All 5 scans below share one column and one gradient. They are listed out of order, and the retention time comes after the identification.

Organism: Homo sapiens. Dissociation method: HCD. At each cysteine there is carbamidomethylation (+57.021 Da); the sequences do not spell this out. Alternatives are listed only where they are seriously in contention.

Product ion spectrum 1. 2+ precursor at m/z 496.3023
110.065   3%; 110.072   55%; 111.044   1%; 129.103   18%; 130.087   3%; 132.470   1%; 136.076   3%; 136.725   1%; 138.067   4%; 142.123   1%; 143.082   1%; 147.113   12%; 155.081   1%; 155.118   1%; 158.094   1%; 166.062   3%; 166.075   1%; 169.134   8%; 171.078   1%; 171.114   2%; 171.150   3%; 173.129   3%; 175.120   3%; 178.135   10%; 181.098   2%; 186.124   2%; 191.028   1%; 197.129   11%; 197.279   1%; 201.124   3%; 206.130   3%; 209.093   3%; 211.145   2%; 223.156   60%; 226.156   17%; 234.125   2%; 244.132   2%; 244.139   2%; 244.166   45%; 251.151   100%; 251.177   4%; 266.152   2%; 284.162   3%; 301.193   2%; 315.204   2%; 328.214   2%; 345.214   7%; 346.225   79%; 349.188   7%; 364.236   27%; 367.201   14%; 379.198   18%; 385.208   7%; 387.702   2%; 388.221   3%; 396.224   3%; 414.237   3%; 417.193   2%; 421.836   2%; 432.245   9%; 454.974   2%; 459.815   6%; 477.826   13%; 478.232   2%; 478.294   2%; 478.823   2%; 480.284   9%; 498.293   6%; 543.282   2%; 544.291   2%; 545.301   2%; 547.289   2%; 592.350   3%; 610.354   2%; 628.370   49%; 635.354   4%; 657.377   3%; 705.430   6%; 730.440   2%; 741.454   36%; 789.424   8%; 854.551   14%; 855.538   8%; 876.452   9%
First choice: HLIPVSTPK
Est. probability: 99%
What each peak is: b2 (251.151); b3-H2O (346.225); a2 (223.156); H immonium (110.072); y6 (628.370); y2 (244.166); y7 (741.454); b3 (364.236); y1-H2O (129.103); y2-H2O (226.156); y1 (147.113); internal PV (197.129); y4 (432.245); internal PV-CO (169.134); internal PVST (385.208); y3 (345.214); y1-NH3 (130.087); y4-H2O (414.237); internal PVS (284.162); internal PVS-H2O (266.152); y6-H2O (610.354); internal IP (211.145)
Retention time: 32.2 min

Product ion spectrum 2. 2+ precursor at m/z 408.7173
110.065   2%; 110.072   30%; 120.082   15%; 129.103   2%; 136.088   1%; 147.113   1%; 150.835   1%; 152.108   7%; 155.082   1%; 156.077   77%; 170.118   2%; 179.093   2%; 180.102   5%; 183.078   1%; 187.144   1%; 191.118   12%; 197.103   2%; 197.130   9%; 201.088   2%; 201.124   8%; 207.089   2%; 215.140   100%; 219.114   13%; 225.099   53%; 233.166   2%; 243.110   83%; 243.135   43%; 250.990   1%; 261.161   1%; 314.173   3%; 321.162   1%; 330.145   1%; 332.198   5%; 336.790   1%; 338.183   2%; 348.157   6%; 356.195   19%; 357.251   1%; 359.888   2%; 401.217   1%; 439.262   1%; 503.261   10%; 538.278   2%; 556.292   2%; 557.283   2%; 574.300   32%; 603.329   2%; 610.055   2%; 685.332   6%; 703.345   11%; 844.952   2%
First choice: LEAFISH
Est. probability: 99%
What each peak is: a2 (215.140); y2 (243.110); y1 (156.077); y2-H2O (225.099); b2 (243.135); y5 (574.300); H immonium (110.072); y3 (356.195); F immonium (120.082); internal AF (219.114); internal AF-CO (191.118); y6 (703.345); y4 (503.261); internal IS (201.124); y6-H2O (685.332); internal EAF (348.157); internal AFI (332.198); b3 (314.173); internal EA (201.088); y3-H2O (338.183); internal FI-CO (233.166); y5-H2O (556.292); internal EAF-H2O (330.145); internal FI (261.161); internal EA-H2O (183.078)
Retention time: 35.9 min

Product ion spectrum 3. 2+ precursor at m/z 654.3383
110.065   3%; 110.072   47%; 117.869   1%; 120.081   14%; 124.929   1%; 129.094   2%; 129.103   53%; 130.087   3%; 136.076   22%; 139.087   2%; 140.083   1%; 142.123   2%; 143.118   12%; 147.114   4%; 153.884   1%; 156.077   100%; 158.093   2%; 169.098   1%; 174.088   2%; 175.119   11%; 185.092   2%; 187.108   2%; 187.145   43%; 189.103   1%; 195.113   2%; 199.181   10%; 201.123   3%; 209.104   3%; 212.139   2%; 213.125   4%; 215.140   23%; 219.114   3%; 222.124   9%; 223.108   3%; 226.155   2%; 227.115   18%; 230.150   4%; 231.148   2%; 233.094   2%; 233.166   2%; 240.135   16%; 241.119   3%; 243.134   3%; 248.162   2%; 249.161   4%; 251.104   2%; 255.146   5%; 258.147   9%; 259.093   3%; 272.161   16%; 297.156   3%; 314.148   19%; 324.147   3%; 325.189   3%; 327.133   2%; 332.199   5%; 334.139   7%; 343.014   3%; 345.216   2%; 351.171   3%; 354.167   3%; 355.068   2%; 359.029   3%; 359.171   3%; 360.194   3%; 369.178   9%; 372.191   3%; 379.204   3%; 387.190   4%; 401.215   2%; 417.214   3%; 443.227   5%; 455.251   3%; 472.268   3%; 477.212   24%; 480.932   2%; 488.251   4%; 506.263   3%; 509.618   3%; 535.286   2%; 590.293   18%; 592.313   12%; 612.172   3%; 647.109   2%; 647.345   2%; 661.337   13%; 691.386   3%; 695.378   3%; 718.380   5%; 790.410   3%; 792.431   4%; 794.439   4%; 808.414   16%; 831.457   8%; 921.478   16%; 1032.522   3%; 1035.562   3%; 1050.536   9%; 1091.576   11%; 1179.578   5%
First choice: KEELFALYSAH
Est. probability: 99%
What each peak is: y1 (156.077); H immonium (110.072); y4 (477.212); internal EL-CO (215.140); Y immonium (136.076); y3 (314.148); y2 (227.115); y5 (590.293); y8 (921.478); b2-H2O (240.135); y7 (808.414); F immonium (120.081); y6 (661.337); b2 (258.147); y9 (1050.536); b3-H2O (369.178); b7 (831.457); y10 (1179.578); b6 (718.380); internal LFA (332.199); b3 (387.190); a2 (230.150); y9-H2O (1032.522); internal EE (259.093); y2-H2O (209.104); b2-NH3 (241.119); internal YS-CO (223.108); internal FA (219.114); internal EL (243.134); b5 (647.345); internal YS-H2O (233.094); internal YS (251.104)
Retention time: 45.1 min

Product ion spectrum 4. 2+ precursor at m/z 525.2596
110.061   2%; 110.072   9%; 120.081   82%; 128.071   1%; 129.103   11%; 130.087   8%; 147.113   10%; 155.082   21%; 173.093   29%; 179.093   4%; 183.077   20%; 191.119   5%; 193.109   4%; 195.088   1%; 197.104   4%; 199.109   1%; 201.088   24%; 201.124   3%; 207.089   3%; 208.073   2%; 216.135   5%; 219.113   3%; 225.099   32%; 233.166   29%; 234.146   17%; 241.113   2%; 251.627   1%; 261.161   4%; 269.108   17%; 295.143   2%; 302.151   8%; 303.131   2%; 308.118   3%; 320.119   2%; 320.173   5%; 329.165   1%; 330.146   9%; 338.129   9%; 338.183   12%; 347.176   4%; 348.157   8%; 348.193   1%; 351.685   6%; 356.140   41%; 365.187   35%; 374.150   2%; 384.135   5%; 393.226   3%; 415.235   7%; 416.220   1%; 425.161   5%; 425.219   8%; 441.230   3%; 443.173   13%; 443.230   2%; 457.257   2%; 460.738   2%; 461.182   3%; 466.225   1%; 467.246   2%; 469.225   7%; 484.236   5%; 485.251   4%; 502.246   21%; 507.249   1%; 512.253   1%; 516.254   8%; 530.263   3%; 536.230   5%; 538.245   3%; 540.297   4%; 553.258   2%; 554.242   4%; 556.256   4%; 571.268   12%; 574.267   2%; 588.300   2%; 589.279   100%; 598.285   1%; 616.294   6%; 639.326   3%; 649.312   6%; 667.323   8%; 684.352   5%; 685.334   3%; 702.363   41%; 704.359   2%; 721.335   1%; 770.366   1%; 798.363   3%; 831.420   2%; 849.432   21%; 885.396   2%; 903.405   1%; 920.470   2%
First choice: EAFISHMSK
Est. probability: 99%
What each peak is: y5 (589.279); F immonium (120.081); y6 (702.363); internal SHM (356.140); y3 (365.187); internal SH (225.099); internal FI-CO (233.166); a2 (173.093); b2 (201.088); y7 (849.432); y4 (502.246); b2-H2O (183.077); internal HM (269.108); y2 (234.146); internal SHMS (443.173); internal ISH (338.183); y5-H2O (571.268); y1-H2O (129.103); y1 (147.113); internal SHM-H2O (338.129); H immonium (110.072); b3-H2O (330.146); p-H2O++ (516.254); y7++ (425.219); y1-NH3 (130.087); b3 (348.157); b6-H2O (667.323); internal ISHM (469.225); y6++ (351.685); internal AF-CO (191.119); y4-H2O (484.236); internal ISH-H2O (320.173); y6-H2O (684.352); y2-H2O (216.135); y3-H2O (347.176); internal FISH (485.251); internal FI (261.161); internal SH-CO (197.104); internal SH-H2O (207.089); b6 (685.334); internal AF (219.113); b7-H2O (798.363); b5-H2O (530.263); internal IS (201.124); b8-H2O (885.396); y5++ (295.143); y8++ (460.738); y7-H2O (831.420); internal HM-CO (241.113); y8 (920.470); b4-H2O (443.230); b8 (903.405); internal FIS (348.193); y4++ (251.627)
Retention time: 37.4 min

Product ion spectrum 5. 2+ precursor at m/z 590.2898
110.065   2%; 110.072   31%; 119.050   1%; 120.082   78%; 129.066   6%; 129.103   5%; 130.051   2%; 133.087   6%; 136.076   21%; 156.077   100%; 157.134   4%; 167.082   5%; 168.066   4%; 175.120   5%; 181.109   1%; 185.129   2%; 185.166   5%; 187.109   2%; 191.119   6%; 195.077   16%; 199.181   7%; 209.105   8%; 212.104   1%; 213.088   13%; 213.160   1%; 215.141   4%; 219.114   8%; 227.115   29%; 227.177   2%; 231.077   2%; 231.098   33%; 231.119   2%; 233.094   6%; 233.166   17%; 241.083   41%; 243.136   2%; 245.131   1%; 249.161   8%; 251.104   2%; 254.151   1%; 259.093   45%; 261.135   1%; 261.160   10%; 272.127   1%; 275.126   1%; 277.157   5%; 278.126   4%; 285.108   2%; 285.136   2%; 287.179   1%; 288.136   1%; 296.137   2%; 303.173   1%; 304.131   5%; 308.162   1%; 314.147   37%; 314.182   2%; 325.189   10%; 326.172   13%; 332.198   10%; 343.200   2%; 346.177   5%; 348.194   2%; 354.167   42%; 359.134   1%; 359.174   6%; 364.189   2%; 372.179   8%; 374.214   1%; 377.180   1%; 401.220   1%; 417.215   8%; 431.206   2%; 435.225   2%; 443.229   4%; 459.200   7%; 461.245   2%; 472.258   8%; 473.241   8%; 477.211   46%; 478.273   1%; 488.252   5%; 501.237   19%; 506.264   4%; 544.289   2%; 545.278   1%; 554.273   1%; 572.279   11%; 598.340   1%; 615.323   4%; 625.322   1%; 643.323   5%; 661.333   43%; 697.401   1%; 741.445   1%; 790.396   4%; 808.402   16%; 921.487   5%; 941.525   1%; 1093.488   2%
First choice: EELFALYSAH
Est. probability: 99%
What each peak is: y1 (156.077); F immonium (120.082); y4 (477.211); b2 (259.093); y6 (661.333); b3-H2O (354.167); b2-H2O (241.083); y3 (314.147); a2 (231.098); H immonium (110.072); y2 (227.115); Y immonium (136.076); b4-H2O (501.237); internal LF-CO (233.166); y7 (808.402); b5-H2O (572.279); internal LFA (332.198); internal LF (261.160); internal FA (219.114); b3 (372.179); y2-H2O (209.105); internal LY-CO (249.161); y4-H2O (459.200); internal FA-CO (191.119); internal YS-H2O (233.094); y6-H2O (643.323); internal LYS-H2O (346.177); y8 (921.487); internal LY (277.157); internal EL-CO (215.141); internal AL-CO (157.134); y7-H2O (790.396); internal ALYS (435.225); y3-H2O (296.137); y8++ (461.245); internal LYS (364.189); internal YS (251.104); internal EL (243.136); internal ALY (348.194); internal AL (185.129)
Retention time: 49.3 min